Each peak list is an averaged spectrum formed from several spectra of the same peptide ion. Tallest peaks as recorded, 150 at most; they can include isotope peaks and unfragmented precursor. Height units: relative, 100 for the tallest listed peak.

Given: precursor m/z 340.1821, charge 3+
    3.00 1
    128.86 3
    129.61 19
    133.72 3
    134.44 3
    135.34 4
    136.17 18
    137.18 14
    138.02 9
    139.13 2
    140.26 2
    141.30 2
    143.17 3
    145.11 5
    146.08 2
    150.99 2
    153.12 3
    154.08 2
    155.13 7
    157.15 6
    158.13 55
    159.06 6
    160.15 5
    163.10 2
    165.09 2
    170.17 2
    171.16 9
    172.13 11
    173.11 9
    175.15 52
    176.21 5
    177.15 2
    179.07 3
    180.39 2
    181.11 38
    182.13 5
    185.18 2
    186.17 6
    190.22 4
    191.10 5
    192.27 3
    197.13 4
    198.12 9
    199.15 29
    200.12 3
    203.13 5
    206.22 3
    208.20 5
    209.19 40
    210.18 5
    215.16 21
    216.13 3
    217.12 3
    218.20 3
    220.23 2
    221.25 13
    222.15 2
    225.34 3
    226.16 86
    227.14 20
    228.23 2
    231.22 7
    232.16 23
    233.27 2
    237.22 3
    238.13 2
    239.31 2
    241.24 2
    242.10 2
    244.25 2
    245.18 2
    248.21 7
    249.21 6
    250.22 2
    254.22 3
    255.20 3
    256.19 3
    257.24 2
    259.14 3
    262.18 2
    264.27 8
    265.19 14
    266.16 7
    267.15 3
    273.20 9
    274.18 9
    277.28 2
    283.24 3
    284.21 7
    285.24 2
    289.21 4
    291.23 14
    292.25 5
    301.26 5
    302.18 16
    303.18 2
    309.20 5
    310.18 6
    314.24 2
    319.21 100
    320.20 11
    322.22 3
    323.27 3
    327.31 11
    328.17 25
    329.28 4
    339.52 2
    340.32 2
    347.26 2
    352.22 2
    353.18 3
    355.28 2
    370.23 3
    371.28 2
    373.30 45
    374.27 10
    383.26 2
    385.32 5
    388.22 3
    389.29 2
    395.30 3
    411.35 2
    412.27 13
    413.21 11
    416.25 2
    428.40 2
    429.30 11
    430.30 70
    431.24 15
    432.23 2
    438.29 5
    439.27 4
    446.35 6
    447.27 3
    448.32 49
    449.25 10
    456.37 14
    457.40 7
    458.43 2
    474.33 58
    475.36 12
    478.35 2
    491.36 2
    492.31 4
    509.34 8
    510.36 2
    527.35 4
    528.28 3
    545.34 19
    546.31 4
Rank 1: KPTFPESGR
Confidence: confident
Monoisotopic mass: 1017.5243 Da
Order taken from the database: K1-P2
Annotation:
ion	m/z
y1	175.15
y2	232.16
y3	319.21
y4	448.32
y5	545.34
y5++	273.20
b2	226.16
b3	327.31
b4	474.33
y1-NH3	158.13
y2-NH3	215.16
y3-NH3	302.18
b2-NH3	209.19
a2	198.12
y4 M+1	449.25
b4 M+1	475.36
y5 M+1	546.31

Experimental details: The analysed material came from Zea mays. Fragmentation was done with HCD. Fragment tolerance: 0.5 m/z.